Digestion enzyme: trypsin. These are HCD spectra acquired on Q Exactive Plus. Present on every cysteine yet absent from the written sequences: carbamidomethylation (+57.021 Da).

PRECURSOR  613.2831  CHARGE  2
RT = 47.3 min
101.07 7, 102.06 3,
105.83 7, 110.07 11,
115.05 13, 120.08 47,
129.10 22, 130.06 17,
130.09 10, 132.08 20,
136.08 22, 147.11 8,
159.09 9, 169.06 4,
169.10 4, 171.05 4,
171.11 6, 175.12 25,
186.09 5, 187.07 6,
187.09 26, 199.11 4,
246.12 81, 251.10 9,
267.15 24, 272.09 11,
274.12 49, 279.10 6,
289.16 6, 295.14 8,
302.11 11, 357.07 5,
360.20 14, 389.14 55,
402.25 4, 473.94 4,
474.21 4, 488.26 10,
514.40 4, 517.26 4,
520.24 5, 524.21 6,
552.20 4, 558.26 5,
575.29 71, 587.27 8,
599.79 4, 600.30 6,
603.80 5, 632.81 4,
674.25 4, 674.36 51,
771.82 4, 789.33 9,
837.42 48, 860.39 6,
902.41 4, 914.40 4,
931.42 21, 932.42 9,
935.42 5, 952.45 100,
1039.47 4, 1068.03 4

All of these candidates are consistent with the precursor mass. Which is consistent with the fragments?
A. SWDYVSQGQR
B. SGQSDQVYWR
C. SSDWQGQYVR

The peptide is SWDYVSQGQR (A). The b and y ion matches total 9 for A, 1 for B and 2 for C.

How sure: near certain, 99%
Explained peaks:
* 175.12 = y1
* 360.20 = y3
* 488.26 = y4
* 575.29 = y5
* 674.36 = y6
* 837.42 = y7
* 952.45 = y8
* 274.12 = b2
* 389.14 = b3
* 558.26 = y5-NH3
* 935.42 = y8-NH3
* 246.12 = a2
* 186.09 = internal-QG
* 251.10 = internal-DY-CO
* 279.10 = internal-DY
* 302.11 = internal-WD
* 101.07 = immonium Q
* 136.08 = immonium Y
* 159.09 = immonium W